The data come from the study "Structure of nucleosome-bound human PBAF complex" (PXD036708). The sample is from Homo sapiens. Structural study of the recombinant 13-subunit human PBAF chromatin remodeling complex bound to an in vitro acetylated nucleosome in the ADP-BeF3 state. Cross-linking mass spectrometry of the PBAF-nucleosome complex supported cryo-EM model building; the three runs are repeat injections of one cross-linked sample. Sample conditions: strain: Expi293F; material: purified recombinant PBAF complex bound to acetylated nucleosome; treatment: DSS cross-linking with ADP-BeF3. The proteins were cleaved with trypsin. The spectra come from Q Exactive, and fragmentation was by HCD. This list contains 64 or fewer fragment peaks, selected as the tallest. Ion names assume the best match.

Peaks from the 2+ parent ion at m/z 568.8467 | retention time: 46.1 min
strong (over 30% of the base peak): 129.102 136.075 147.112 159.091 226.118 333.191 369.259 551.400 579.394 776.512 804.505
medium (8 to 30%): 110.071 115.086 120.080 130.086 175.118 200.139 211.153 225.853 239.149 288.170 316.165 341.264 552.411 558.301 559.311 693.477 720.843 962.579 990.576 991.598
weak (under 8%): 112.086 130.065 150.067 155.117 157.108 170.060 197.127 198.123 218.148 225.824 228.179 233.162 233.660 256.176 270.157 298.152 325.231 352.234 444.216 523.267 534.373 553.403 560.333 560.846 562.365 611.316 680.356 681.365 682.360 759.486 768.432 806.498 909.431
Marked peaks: 147.112 is y1, 333.191 is y2, 558.301 is y4, 768.432 is y6, 256.176 is b2, 369.259 is b3, 233.660 is b4++, 579.394 is b5, 804.505 is b7, 990.576 is b8, 129.102 is y1-H2O, 130.086 is y1-NH3, 316.165 is y2-NH3, 444.216 is y3-NH3, 239.149 is b2-NH3, 352.234 is b3-NH3, 562.365 is b5-NH3, 228.179 is a2, 341.264 is a3, 551.400 is a5, 776.512 is a7, 560.333 is precursor-NH3++, 198.123 is internal PQ-CO, 226.118 is internal PQ, 112.086 is imm(R-NH3), 159.091 is imm(W)
Rank 1: RVIPLPQWK
ID confidence: 0.99
PTMs: none | Theoretical neutral mass: 1135.6866 Da | Precursor error: -6.8 ppm | Intensity explained: 65% | Bond coverage: 6 of 8 | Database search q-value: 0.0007 | From protein: SAGA-associated factor 29 (SGF29, Q96ES7)